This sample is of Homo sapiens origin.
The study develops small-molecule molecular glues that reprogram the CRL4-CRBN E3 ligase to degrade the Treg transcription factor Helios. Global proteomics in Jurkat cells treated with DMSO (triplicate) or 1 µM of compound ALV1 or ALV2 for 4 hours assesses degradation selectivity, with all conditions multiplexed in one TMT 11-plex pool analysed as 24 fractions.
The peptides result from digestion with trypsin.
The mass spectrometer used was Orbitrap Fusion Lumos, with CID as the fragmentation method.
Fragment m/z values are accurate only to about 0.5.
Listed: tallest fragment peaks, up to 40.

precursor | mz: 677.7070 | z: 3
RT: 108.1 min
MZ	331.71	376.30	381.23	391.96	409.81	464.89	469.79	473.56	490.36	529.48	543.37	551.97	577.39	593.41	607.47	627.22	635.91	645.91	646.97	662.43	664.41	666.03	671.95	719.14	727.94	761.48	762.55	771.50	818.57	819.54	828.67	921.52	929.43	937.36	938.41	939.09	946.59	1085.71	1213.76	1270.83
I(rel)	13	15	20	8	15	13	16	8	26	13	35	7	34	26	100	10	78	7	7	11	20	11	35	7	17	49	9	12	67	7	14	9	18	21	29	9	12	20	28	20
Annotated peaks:
mz,ion
376.30,y1
490.36,y2
577.39,y3
664.41,y4
761.48,y5
381.23,y5 2+
818.57,y6
409.81,y6 2+
946.59,y7
662.43,b3
331.71,b3 2+
469.79,b5 2+
1085.71,b6
543.37,b6 2+
1213.76,b7
607.47,b7 2+
1270.83,b8
635.91,b8 2+
727.94,b10 2+
771.50,b11 2+
828.67,b12 2+
464.89,y7-H2O 2+
921.52,b5-NH3
719.14,b10-H2O 2+
671.95,parent-H2O 3+
762.55,y5 13C
Candidate peptides:
1) (+229.16)-RFELYFQGPSSNK(+229.16) (near certain)
PTMs: a TMT 6/10/11-plex tag on the N-terminus and a TMT 6/10/11-plex tag on K13
Molecular formula: C88[13C]8H145N21[15N]2O25
Monoisotopic mass: 2030.0991 Da
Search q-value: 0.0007
Protein: DNA replication licensing factor MCM7 (MCM7, P33993)
Position in protein: 133-145
Protein's organism: Homo sapiens
Order not fixed by the main ion series: R1-E3, L4-Y5